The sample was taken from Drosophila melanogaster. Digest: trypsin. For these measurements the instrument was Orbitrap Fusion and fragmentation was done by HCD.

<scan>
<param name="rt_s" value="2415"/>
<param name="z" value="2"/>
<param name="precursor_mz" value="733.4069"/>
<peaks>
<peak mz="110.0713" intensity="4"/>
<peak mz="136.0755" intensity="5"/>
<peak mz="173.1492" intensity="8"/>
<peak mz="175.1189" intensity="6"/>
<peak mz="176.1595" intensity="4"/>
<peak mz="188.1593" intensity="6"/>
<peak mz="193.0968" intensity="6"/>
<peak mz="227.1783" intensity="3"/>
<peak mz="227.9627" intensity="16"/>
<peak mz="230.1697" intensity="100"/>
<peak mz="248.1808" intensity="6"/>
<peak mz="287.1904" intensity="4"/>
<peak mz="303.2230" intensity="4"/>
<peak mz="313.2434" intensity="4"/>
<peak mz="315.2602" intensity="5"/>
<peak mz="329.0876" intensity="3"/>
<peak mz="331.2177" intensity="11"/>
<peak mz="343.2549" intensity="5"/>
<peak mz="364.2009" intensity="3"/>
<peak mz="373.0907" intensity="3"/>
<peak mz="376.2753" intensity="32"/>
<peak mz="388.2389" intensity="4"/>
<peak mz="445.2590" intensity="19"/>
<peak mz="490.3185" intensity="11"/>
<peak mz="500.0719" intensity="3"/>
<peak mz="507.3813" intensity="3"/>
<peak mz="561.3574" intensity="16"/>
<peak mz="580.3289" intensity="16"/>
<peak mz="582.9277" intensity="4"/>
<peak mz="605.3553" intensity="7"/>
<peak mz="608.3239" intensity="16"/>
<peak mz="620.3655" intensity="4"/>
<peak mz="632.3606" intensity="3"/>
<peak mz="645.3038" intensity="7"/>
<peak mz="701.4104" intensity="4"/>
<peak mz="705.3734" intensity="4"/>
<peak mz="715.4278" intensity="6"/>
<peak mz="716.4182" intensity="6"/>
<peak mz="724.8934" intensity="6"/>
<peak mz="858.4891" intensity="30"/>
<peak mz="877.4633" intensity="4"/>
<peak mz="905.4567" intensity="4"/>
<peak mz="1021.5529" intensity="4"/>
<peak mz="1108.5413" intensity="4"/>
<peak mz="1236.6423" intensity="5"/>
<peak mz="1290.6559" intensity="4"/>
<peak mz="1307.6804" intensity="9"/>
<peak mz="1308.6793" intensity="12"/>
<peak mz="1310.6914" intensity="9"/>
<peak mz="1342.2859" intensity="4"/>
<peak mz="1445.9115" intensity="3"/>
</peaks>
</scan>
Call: [TMT6plex]-TNYPAEGQK[TMT6plex] - confident
Explained intensity: 57%
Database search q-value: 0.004
Neutral mass: 1464.799 Da
Residues the ladder does not order: A5-E6, G7-Q8
Ions assigned: 230.1697: intact tag; 376.2753: y1; 858.4891: y6; 445.2590: b2; 580.3289: a3; 561.3574: y3; 608.3239: b3; 331.2177: b1; 724.8934: parent-NH3++; 136.0755: imm Y; 303.2230: a1; 905.4567: b6; 1021.5529: y7; 705.3734: b4; 877.4633: a6